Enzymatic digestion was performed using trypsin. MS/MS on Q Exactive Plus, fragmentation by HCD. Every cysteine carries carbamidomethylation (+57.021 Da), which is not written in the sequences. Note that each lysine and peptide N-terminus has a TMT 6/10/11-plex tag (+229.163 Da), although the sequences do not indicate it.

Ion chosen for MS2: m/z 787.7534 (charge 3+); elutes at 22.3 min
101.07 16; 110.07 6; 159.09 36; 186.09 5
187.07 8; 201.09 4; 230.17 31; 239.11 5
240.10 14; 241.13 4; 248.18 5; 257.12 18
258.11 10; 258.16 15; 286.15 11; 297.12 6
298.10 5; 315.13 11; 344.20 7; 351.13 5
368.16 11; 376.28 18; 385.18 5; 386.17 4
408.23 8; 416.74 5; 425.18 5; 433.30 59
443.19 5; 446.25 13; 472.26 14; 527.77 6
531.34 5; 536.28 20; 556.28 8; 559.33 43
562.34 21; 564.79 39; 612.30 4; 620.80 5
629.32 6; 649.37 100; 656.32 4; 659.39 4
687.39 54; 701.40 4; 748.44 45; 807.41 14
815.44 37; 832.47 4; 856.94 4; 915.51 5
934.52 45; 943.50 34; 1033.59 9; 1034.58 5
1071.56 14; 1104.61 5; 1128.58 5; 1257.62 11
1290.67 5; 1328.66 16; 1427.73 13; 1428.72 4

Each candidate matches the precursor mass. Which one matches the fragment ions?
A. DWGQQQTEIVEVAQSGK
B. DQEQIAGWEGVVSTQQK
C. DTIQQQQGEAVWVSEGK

C fits best. Matched b and y ions: 2 for A, 1 for B and 18 for C.

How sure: 0.99
What each peak is: immonium Q (101.07), immonium W (159.09), int(QG) (186.09), int(GE) (187.07), int(EA) (201.09), cleaved tag (230.17), int(GEA-H2O) (240.10), int(QQ) (257.12), int(GEA) (258.11), int(VW-CO) (258.16), int(VW) (286.15), int(QGE-H2O) (297.12), int(QGE) (315.13), y1 (376.28), int(QQQ) (385.18), int(QGEA) (386.17), y2 (433.30), int(QQGE) (443.19), b2 (446.25), int(VWVS) (472.26), a3 (531.34), b3 (559.33), y3 (562.34), y4 (649.37), a4 (659.39), b4 (687.39), y5 (748.44), b5 (815.44), a6 (915.51), y6 (934.52), b6 (943.50), y7 (1033.59), b7 (1071.56), y8 (1104.61), b8 (1128.58), b9 (1257.62), b10 (1328.66), b11 (1427.73)